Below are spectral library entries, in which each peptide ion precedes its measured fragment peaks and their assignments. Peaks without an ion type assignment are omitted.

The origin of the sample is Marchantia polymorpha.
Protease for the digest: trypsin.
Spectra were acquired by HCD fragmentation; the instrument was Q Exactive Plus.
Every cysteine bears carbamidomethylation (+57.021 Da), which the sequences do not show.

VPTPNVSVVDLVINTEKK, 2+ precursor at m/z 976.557
- (129.10 : 20.33) y1-H2O
- (130.08 : 2.76) y1-NH3
- (147.11 : 9.89) y1
- (169.13 : 17.69) a2
- (171.11 : 4.67) internal-PT-CO
- (197.13 : 28.93) b2
- (199.11 : 12.90) internal-PT
- (212.10 : 19.99) internal-PN
- (216.10 : 6.77) internal-NT
- (275.21 : 22.52) y2
- (298.18 : 28.87) b3
- (311.17 : 24.28) internal-PNV
- (314.17 : 3.45) internal-VVD
- (398.20 : 5.60) internal-PNVS
- (404.25 : 4.85) y3
- (410.20 : 2.76) internal-PTPN
- (412.22 : 3.37) internal-TPNV
- (497.27 : 5.72) internal-PNVSV
- (505.30 : 10.11) y4
- (509.27 : 15.50) b5
- (580.35 : 8.86) a6
- (590.33 : 3.60) b6-H2O
- (596.34 : 4.83) internal-PNVSVV
- (608.34 : 18.93) b6
- (619.34 : 20.89) y5
- (677.36 : 4.17) b7-H2O
- (695.37 : 6.47) b7
- (722.42 : 3.26) y13²⁺
- (732.42 : 18.56) y6
- (776.43 : 4.82) b8-H2O
- (779.44 : 2.97) y14²⁺
- (794.44 : 8.73) b8
- (818.97 : 4.10) y15-H2O²⁺
- (819.46 : 8.68) y15-NH3²⁺
- (827.97 : 100.00) y15²⁺
- (831.49 : 9.58) y7
- (869.49 : 18.95) y16-H2O²⁺
- (878.49 : 20.46) y16²⁺
- (893.51 : 6.08) b9
- (918.02 : 4.87) y17-H2O²⁺
- (918.51 : 6.80) y17-NH3²⁺
- (927.02 : 26.93) y17²⁺
- (944.57 : 17.62) y8
- (967.55 : 26.76) parent-H2O²⁺
- (968.05 : 37.99) parent-NH3²⁺
- (1008.53 : 11.43) b10
- (1059.60 : 18.79) y9
- (1158.67 : 27.73) y10
- (1220.68 : 10.52) b12
- (1257.74 : 12.69) y11
- (1333.78 : 4.96) b13
- (1344.77 : 41.52) y12
- (1443.84 : 8.59) y13
- (1557.87 : 4.24) y14
- (1654.94 : 24.45) y15
- (1755.98 : 9.48) y16
Conf.: 99%